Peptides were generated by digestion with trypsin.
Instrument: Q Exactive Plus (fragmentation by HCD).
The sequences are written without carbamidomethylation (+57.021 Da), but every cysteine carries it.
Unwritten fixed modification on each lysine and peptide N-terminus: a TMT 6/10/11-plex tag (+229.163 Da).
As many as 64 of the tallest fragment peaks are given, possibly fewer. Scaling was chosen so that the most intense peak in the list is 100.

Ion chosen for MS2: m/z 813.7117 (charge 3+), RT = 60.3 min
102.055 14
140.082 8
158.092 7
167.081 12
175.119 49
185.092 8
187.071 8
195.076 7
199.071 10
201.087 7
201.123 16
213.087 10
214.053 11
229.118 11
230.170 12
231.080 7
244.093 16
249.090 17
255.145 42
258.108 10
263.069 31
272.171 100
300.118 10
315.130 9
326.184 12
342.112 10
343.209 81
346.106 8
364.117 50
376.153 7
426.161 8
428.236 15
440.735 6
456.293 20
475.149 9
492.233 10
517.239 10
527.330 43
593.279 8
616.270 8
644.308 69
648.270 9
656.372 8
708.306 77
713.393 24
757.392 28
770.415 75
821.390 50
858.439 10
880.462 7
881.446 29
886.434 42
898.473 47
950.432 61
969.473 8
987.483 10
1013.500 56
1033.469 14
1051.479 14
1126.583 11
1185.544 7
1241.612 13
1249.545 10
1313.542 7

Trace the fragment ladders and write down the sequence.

Precursor m/z = 813.7117, charge = 3+, neutral mass = 2438.113 Da.

y series, reading in from the C-terminus, initial value water plus a proton (19.018):
y1 175.119: +156.101 = R
y2 272.171: +97.052 = P
y3 343.209: +71.038 = A
y4 456.293: +113.084 = L/I
y5 527.330: +71.037 = A
y6 656.372: +129.042 = E
y7 713.393: +57.021 = G
y8 770.415: +57.022 = G
y9 898.473: +128.058 = Q
y10 1013.500: +115.027 = D
y11 1126.583: +113.083 = L/I
y12 1241.612: +115.029 = D
Delta (MH+ - last y): 1197.51 = an unresolved gap

b-ion ladder, read starting at the N-terminus, from a single proton (1.007):
b2 492.233: +491.226 = possibly D + M(+15.99), or M + M, after taking off the terminal +229.16
b3 593.279: +101.046 = T
b4 708.306: +115.027 = D
b5 821.390: +113.084 = L/I
b6 950.432: +129.042 = E
b7 1051.479: +101.047 = T
b9 1313.542: +262.063 = possibly D + M(+15.99), or M + M

Across the two ladders, b 1051.479 to the complement of y 1241.612: 147.04 = M(+15.99)

Reading, N- to C-terminus: <491.226>TDLETM[Oxidation]DLDQGGEALAPR (unresolved stretches are given as masses). L = Leu or Ile.

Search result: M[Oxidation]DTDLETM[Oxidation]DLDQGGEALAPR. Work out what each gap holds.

- [TMT6plex]-M[Oxidation]D: calculated 491.225, observed 491.226
The peptide's calculated mass is 2438.114 Da.

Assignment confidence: 99%
Explained peaks: 175.119: y1 +R, 272.171: y2 +P, 343.209: y3 +A, 456.293: y4 +L, 527.330: y5 +A, 656.372: y6 +E, 713.393: y7 +G, 770.415: y8 +G, 898.473: y9 +Q, 1013.500: y10 +D, 1126.583: y11 +L, 1241.612: y12 +D, 492.233: b2 +M[Oxidation]D, 593.279: b3 +T, 708.306: b4 +D, 821.390: b5 +L, 950.432: b6 +E, 1051.479: b7 +T, 1313.542: b9 +M[Oxidation]D, 158.092: y1-NH3, 255.145: y2-NH3, 326.184: y3-NH3, 880.462: y9-H2O, 881.446: y9-NH3, 440.735: y9-H2O++, 428.236: b2-CH4SO, 644.308: b4-CH4SO, 757.392: b5-CH4SO, 886.434: b6-CH4SO, 987.483: b7-CH4SO, 1033.469: b7-H2O, 1249.545: b9-CH4SO, 187.071: internal-GE, 201.087: internal-EA, 201.123: internal-DL-CO, 229.118: internal-DL, 231.080: internal-TM[Oxidation]-H2O, 244.093: internal-DQ, 249.090: internal-TM[Oxidation], 258.108: internal-GEA, 263.069: internal-M[Oxidation]D, 315.130: internal-GGEA, 346.106: internal-TM[Oxidation]D-H2O, 364.117: internal-TM[Oxidation]D, 376.153: internal-M[Oxidation]DL, 102.055: immonium E, 230.170: intact tag